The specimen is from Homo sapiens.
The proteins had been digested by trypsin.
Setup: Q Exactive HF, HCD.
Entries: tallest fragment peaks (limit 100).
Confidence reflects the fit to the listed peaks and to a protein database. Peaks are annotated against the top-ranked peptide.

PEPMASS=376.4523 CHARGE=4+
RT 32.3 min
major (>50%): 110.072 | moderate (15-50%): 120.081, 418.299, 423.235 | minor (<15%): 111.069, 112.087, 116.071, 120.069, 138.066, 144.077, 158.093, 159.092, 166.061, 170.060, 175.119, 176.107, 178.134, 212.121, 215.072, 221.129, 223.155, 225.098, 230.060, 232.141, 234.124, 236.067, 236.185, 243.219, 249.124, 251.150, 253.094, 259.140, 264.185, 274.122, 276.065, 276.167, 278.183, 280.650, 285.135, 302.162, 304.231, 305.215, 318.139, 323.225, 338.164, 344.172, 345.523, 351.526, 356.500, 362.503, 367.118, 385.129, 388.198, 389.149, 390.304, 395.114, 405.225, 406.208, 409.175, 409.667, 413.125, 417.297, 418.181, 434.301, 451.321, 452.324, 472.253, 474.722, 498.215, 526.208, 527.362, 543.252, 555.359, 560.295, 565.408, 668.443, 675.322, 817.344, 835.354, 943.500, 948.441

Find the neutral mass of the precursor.
Using (m/z − 1.00728) × 4, the mass is 1501.780 Da.

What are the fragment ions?
  175.119 y1
  276.167 y2
  423.235 y3
  212.121 y3++
  560.295 y4
  280.650 y4++
  675.322 y5
  338.164 y5++
  835.354 y6
  418.181 y6++
  948.441 y7
  474.722 y7++
  543.252 y8++
  362.503 y8+++
  418.299 b1
  555.359 b2
  278.183 b2++
  668.443 b3
  943.500 b5
  472.253 b5++
  158.093 y1-NH3
  259.140 y2-NH3
  405.225 y3-H2O
  406.208 y3-NH3
  817.344 y6-H2O
  409.175 y6-H2O++
  409.667 y6-NH3++
  390.304 a1
  527.362 a2
  221.129 int FT-CO
  223.155 int HI-CO
  225.098 int DH-CO
  249.124 int FT
  251.150 int HI
  253.094 int DH
  274.122 int IC[+57.0215]
  276.065 int C[+57.0215]D
  285.135 int HF
  389.149 int IC[+57.0215]D
  413.125 int C[+57.0215]DH
  526.208 int HIC[+57.0215]D
  110.072 immonium H
  112.087 immonium R-NH3
  120.081 immonium F
  305.215 whole tag

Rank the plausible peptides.
[+304.2071]-LHIC[+57.0215]DHFTR [0.99]